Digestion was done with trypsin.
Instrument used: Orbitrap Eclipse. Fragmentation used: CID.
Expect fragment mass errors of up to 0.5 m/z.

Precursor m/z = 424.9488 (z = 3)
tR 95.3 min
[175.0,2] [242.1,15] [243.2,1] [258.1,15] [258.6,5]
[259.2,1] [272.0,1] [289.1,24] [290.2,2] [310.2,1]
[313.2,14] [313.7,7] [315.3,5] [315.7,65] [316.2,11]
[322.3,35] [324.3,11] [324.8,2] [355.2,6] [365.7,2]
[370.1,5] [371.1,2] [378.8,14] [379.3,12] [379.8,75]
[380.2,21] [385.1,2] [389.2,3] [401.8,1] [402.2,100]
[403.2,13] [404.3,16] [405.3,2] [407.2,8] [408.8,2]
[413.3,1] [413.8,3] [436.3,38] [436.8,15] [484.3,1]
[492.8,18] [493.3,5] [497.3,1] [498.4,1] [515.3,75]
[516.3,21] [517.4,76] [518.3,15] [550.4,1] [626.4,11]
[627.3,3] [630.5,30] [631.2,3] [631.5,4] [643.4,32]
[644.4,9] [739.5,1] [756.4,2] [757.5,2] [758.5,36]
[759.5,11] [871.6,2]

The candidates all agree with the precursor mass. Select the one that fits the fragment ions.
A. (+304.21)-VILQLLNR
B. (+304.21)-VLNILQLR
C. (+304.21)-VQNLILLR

A
Matched fragment ions of the b and y series: 14 for A, 6 for B and 7 for C.

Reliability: 0.99
Marked peaks:
m/z 258.1: y4^2
m/z 289.1: y2
m/z 315.7: b3^2
m/z 322.3: y5^2
m/z 378.8: y6^2
m/z 379.8: b4^2
m/z 385.1: y3-NH3
m/z 402.2: y3
m/z 403.2: y3 isotope
m/z 404.3: b1
m/z 405.3: b1 isotope
m/z 436.3: b5^2
m/z 492.8: b6^2
m/z 515.3: y4
m/z 516.3: y4 isotope
m/z 517.4: b2
m/z 518.3: b2 isotope
m/z 626.4: y5-NH3
m/z 627.3: y5-NH3 isotope
m/z 630.5: b3
m/z 643.4: y5
m/z 644.4: y5 isotope
m/z 756.4: y6
m/z 758.5: b4
m/z 759.5: b4 isotope
m/z 871.6: b5